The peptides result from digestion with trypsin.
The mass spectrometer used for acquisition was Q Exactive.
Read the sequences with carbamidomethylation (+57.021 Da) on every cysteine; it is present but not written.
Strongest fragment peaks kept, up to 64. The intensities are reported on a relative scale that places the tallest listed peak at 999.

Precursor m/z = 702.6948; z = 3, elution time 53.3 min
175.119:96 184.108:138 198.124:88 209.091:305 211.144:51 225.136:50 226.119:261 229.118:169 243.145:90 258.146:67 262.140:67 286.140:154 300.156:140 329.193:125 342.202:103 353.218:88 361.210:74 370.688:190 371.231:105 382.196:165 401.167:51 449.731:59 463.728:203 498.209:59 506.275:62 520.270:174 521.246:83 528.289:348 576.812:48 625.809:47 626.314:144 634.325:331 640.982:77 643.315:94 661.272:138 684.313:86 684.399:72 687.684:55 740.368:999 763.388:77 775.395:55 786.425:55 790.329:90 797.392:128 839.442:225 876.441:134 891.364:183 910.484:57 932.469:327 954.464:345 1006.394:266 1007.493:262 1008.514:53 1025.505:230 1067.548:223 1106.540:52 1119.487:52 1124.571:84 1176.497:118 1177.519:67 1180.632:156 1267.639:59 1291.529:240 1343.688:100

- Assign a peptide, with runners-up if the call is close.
  NKPNATHYLIDVPDAQPGR (prob. 99%)

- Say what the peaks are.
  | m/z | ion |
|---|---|
| 175.12 | y1 |
| 329.19 | y3 |
| 528.29 | y5 |
| 643.32 | y6 |
| 740.37 | y7 |
| 370.69 | y7++ |
| 839.44 | y8 |
| 954.46 | y9 |
| 1067.55 | y10 |
| 1180.63 | y11 |
| 1343.69 | y12 |
| 932.47 | y17++ |
| 243.15 | b2 |
| 763.39 | b7 |
| 382.20 | b7++ |
| 463.73 | b8++ |
| 520.27 | b9++ |
| 576.81 | b10++ |
| 1267.64 | b11 |
| 634.33 | b11++ |
| 225.14 | b2-H2O |
| 226.12 | b2-NH3 |
| 625.81 | b11-NH3++ |
| 229.12 | ID internal |
| 342.20 | LID internal |
| 521.25 | PNATH internal |
| 684.31 | PNATHY internal |

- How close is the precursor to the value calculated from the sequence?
  With a calculated m/z of 702.6957, the error comes to -1.3 ppm.

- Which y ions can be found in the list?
  y1, y3, y5, y6, y7, y8, y9, y10, y11, y12 and y17.

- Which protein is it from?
  Ribonuclease T (F7D13_06295, A0ABX6EGC8, Methylocystis rosea), residues 66 to 84; it is shared, with other genes numbering 1.

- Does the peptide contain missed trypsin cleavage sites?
  Count: 0.